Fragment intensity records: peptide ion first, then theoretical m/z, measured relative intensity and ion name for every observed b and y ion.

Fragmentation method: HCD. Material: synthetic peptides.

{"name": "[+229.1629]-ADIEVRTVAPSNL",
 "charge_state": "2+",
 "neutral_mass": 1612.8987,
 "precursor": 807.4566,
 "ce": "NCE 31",
 "ions": [[246.1448, 13, "y2"], [301.2073, 27, "b1"], [333.1768, 4, "y3"], [416.2343, 100, "b2"], [430.2296, 54, "y4"], [457.2689, 5, "b6 2+"], [501.2667, 13, "y5"], [507.7927, 6, "b7 2+"], [529.3184, 16, "b3"], [557.3269, 7, "b8 2+"], [592.8455, 14, "b9 2+"], [658.3609, 40, "b4"], [741.9093, 4, "b12 2+"], [757.4293, 8, "b5"], [956.5524, 16, "y9"], [1085.5950, 7, "y10"], [1184.6836, 6, "b9"], [1198.6790, 9, "y11"]]}

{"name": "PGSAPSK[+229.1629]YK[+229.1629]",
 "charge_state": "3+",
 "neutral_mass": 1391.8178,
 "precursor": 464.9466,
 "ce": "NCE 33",
 "ions": [[155.0815, 9, "b2"], [242.1135, 12, "b3"], [313.1506, 7, "b4"], [376.2757, 3, "y1"], [448.8021, 3, "y3 2+"], [492.3181, 6, "y4 2+"], [539.3391, 4, "y2"], [540.8445, 100, "y5 2+"], [576.3631, 13, "y6 2+"], [619.8791, 20, "y7 2+"], [648.3898, 51, "y8 2+"]]}

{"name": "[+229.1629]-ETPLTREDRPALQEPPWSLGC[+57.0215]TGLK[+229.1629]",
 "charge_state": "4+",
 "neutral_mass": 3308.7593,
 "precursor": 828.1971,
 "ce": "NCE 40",
 "ions": [[359.2128, 11, "b1"], [376.2757, 100, "y1"], [460.2605, 14, "b2"], [464.2767, 3, "b6 2+"], [489.3598, 28, "y2"], [546.3813, 57, "y3"], [579.6546, 9, "b13 3+"], [586.3115, 28, "b8 2+"], [622.6688, 24, "b14 3+"], [647.4290, 45, "y4"], [655.0197, 56, "b15 3+"], [664.3620, 6, "b9 2+"], [670.3973, 5, "b4"], [687.3707, 15, "b16 3+"], [722.8947, 10, "y11 2+"], [749.3971, 9, "b17 3+"], [778.4078, 16, "b18 3+"], [804.9490, 5, "b12 2+"], [807.4596, 29, "y5"], [835.1096, 5, "b20 3+"], [864.4811, 65, "y6"], [868.9783, 8, "b13 2+"], [933.4996, 37, "b14 2+"], [977.5651, 18, "y7"], [1030.5524, 5, "b16 2+"], [1064.5972, 24, "y8"], [1123.5920, 7, "b17 2+"], [1171.6156, 9, "b8"], [1347.7292, 5, "y10"]]}

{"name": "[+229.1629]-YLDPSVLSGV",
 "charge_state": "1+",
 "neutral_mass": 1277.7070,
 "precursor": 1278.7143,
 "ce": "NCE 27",
 "ions": [[393.2336, 7, "b1"], [506.3176, 10, "b2"], [621.3445, 100, "b3"], [658.3770, 8, "y7"], [718.3973, 1, "b4"], [773.4039, 2, "y8"], [805.4293, 6, "b5"], [886.4880, 4, "y9"], [904.4977, 21, "b6"], [1017.5818, 21, "b7"], [1104.6139, 10, "b8"], [1161.6353, 4, "b9"]]}

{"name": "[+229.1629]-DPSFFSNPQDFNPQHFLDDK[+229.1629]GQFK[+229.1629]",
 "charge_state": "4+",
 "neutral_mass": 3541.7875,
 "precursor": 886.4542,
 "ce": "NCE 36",
 "ions": [[345.1971, 57, "b1"], [376.2757, 22, "y1"], [523.3442, 10, "y2"], [529.2819, 15, "b3"], [533.3447, 41, "y5 2+"], [564.9873, 15, "y10 3+"], [590.8582, 31, "y6 2+"], [640.0244, 28, "y12 3+"], [648.3716, 24, "y7 2+"], [651.4027, 5, "y3"], [676.3503, 56, "b4"], [678.0388, 6, "y13 3+"], [704.9136, 33, "y8 2+"], [708.4242, 15, "y4"], [727.0615, 3, "y14 3+"], [765.4039, 2, "y15 3+"], [778.4479, 59, "y9 2+"], [823.4188, 39, "b5"], [840.4410, 18, "y17 3+"], [846.9773, 62, "y10 2+"], [878.4553, 8, "y18 3+"], [910.4508, 36, "b6"], [911.0066, 8, "y11 2+"], [959.5330, 92, "y12 2+"], [1007.4908, 18, "b22 3+"], [1016.5544, 23, "y13 2+"], [1024.4938, 100, "b7"], [1065.6821, 20, "y5"], [1090.0886, 9, "y14 2+"], [1124.5366, 7, "b17 2+"], [1147.6022, 11, "y15 2+"], [1180.7090, 11, "y6"], [1249.6051, 6, "b9"], [1260.1578, 7, "y17 2+"], [1295.7360, 6, "y7"], [1364.6320, 13, "b10"], [1408.8201, 7, "y8"], [1511.7004, 3, "b11"], [1555.8884, 6, "y9"], [1625.7434, 5, "b12"]]}

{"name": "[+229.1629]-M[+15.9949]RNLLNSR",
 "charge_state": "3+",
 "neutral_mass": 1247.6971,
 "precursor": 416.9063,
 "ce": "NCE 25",
 "ions": [[175.1190, 37, "y1"], [262.1510, 13, "y2"], [267.1570, 36, "b2 2+"], [324.1785, 21, "b3 2+"], [358.7061, 2, "y6 2+"], [376.1939, 100, "y3"], [380.7205, 11, "b4 2+"], [436.7567, 26, "y7 2+"], [437.2625, 24, "b5 2+"], [489.2780, 88, "y4"], [494.2840, 35, "b6 2+"], [537.8000, 31, "b7 2+"], [602.3621, 33, "y5"], [716.4050, 38, "y6"]]}

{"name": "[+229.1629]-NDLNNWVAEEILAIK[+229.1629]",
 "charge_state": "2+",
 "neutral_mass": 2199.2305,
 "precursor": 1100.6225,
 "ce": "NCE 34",
 "ions": [[344.2131, 16, "b1"], [376.2757, 100, "y1"], [459.2401, 63, "b2"], [489.3598, 48, "y2"], [560.3969, 55, "y3"], [572.3242, 22, "b3"], [673.4810, 30, "y4"], [686.3671, 21, "b4"], [786.5651, 14, "y5"], [800.4100, 28, "b5"], [915.6076, 10, "y6"], [986.4893, 25, "b6"], [1044.6503, 9, "y7"], [1085.5577, 28, "b7"], [1115.6874, 26, "y8"], [1156.5948, 9, "b8"], [1214.7557, 11, "y9"], [1285.6375, 7, "b9"], [1400.8351, 4, "y10"], [1414.6801, 8, "b10"], [1514.8781, 3, "y11"], [1527.7640, 4, "b11"], [1628.9209, 2, "y12"], [1640.8481, 3, "b12"], [1711.8853, 2, "b13"]]}

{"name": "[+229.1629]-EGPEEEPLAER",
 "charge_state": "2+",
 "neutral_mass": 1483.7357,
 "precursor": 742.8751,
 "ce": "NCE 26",
 "ions": [[175.1190, 72, "y1"], [304.1616, 5, "y2"], [359.2128, 73, "b1"], [375.1987, 6, "y3"], [416.2343, 29, "b2"], [513.2870, 2, "b3"], [585.3355, 100, "y5"], [642.3297, 30, "b4"], [714.3781, 35, "y6"], [771.3722, 43, "b5"], [843.4207, 20, "y7"], [900.4148, 96, "b6"], [997.4676, 1, "b7"], [1069.5160, 15, "y9"], [1110.5516, 14, "b8"], [1126.5375, 46, "y10"], [1181.5887, 12, "b9"], [1310.6313, 29, "b10"]]}

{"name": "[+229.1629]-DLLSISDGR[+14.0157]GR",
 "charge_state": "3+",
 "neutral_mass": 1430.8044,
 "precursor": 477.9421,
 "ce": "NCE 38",
 "ions": [[175.1190, 4, "y1"], [230.1430, 100, "y4 2+"], [232.1404, 6, "y2"], [287.6564, 7, "y5 2+"], [331.1725, 3, "y6 2+"], [345.1971, 17, "b1"], [387.7145, 2, "y7 2+"], [431.2305, 4, "y8 2+"], [458.2812, 28, "b2"], [459.2786, 11, "y4"], [487.7725, 4, "y9 2+"], [544.3146, 14, "y10 2+"], [571.3653, 21, "b3"], [574.3056, 1, "y5"], [629.3536, 3, "b10 2+"], [658.3973, 27, "b4"], [661.3376, 2, "y6"], [771.4814, 2, "b5"], [973.5403, 9, "b7"], [974.5378, 4, "y9"]]}

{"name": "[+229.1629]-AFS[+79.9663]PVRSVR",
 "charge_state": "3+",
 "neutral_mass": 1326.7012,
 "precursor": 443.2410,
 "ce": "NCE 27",
 "ions": [[175.1190, 6, "y1"], [259.1639, 6, "y4 2+"], [301.2073, 2, "b1"], [357.2245, 100, "y6 2+"], [361.2194, 4, "y3"], [448.2757, 2, "b2"], [484.2518, 2, "b6 2+"], [577.3021, 1, "b8 2+"]]}

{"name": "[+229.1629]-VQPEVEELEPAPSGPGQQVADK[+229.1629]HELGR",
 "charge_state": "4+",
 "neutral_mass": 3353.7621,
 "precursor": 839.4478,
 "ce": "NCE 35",
 "ions": [[175.1190, 7, "y1"], [232.1404, 7, "y2"], [329.2386, 17, "b1"], [345.2245, 13, "y3"], [457.2972, 73, "b2"], [474.2671, 8, "y4"], [484.7956, 18, "y6 2+"], [542.3090, 3, "y7 2+"], [554.3500, 2, "b3"], [555.3074, 4, "y13 3+"], [574.3146, 7, "y14 3+"], [577.8276, 9, "y8 2+"], [603.3253, 2, "y15 3+"], [611.3260, 9, "y5"], [627.3618, 7, "y9 2+"], [635.6762, 29, "y16 3+"], [659.3552, 3, "y17 3+"], [683.3926, 77, "b4"], [691.3911, 8, "y10 2+"], [691.7061, 1, "y18 3+"], [782.4610, 55, "b5"], [783.9312, 8, "y12 2+"], [860.9683, 31, "y14 2+"], [904.4843, 28, "y15 2+"], [911.5035, 54, "b6"], [953.0106, 100, "y16 2+"], [968.5839, 35, "y6"], [988.5292, 16, "y17 2+"], [1037.0555, 72, "y18 2+"], [1040.5461, 95, "b7"], [1083.6108, 7, "y7"], [1101.5769, 4, "y19 2+"], [1153.6302, 20, "b8"], [1154.6479, 23, "y8"], [1158.1189, 1, "y20 2+"], [1253.7163, 7, "y9"], [1282.6729, 30, "b9"], [1379.7256, 1, "b10"], [1381.7749, 5, "y10"], [1450.7627, 2, "b11"], [1509.8335, 3, "y11"], [1566.8550, 3, "y12"], [1663.9077, 4, "y13"], [1720.9292, 3, "y14"], [1807.9612, 2, "y15"], [1905.0140, 2, "y16"]]}

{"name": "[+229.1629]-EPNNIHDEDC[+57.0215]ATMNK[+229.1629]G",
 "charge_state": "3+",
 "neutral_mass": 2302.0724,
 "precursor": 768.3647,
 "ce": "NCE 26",
 "ions": [[359.2128, 17, "b1"], [433.2972, 25, "y2"], [467.7508, 42, "b6 2+"], [525.2643, 58, "b7 2+"], [547.3401, 58, "y3"], [589.7856, 58, "b8 2+"], [647.2991, 100, "b9 2+"], [678.3806, 50, "y4"], [684.3514, 25, "b4"], [727.3144, 75, "b10 2+"], [753.8293, 58, "y11 2+"], [762.8329, 67, "b11 2+"], [779.4283, 67, "y5"], [797.4355, 67, "b5"], [813.3568, 33, "b12 2+"], [850.4654, 42, "y6"], [878.8770, 17, "b13 2+"], [972.9407, 25, "y15 2+"], [1010.4960, 33, "y7"], [1125.5229, 17, "y8"], [1254.5656, 8, "y9"], [1369.5925, 33, "y10"]]}